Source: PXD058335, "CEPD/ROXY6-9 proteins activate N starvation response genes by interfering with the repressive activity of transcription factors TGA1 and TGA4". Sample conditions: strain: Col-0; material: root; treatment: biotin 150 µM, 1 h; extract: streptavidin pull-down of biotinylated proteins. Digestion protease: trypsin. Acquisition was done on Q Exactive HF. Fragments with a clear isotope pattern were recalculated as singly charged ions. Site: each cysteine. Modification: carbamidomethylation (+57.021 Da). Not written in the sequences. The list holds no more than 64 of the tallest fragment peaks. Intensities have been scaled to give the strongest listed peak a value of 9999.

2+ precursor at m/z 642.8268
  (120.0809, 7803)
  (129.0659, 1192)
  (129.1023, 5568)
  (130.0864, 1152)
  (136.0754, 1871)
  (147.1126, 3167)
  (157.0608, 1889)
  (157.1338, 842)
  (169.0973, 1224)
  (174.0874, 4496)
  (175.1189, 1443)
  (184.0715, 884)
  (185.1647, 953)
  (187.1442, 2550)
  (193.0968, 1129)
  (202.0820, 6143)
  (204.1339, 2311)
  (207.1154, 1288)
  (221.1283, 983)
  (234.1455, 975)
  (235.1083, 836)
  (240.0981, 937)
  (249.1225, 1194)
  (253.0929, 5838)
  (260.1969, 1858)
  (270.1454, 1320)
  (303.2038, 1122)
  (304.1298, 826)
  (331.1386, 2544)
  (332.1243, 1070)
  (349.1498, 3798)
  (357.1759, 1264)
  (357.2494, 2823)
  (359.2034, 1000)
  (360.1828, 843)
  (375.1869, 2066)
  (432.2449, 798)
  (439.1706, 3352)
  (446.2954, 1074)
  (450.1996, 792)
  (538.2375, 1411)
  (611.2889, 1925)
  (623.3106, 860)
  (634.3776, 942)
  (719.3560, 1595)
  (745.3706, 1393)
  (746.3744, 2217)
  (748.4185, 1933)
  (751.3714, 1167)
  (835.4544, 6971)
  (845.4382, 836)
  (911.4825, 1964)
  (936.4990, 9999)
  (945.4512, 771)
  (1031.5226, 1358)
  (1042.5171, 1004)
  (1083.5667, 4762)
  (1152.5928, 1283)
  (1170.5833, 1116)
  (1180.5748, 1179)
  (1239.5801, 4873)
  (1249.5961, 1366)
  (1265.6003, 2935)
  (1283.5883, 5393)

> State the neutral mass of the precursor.
Mass (neutral) 1283.639 Da, computed as (m/z − 1.00728) × 2.

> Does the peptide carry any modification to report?
No reportable modification.

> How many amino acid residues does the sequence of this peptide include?
The peptide is 12 residues long.

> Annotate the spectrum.
y1 +K at 147.1126; y2 +L at 260.1969; y4 +SV at 446.2954; y6 +ST at 634.3776; y7 +N at 748.4185; y8 +S at 835.4544; y9 +T at 936.4990; y10 +F at 1083.5667; b2 +NS at 202.0820; b3 +F at 349.1498; b4 +T at 450.1996; y1-H2O at 129.1023; y1-NH3 at 130.0864; y11-H2O at 1152.5928; b2-H2O at 184.0715; b3-H2O at 331.1386; b3-NH3 at 332.1243; a2 at 174.0874; internal-FT-CO at 221.1283; internal-SF at 235.1083; internal-FT at 249.1225; internal-STSV at 375.1869; immonium F at 120.0809

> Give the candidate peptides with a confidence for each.
NSFTSNSTSVLK
Confidence: 0.99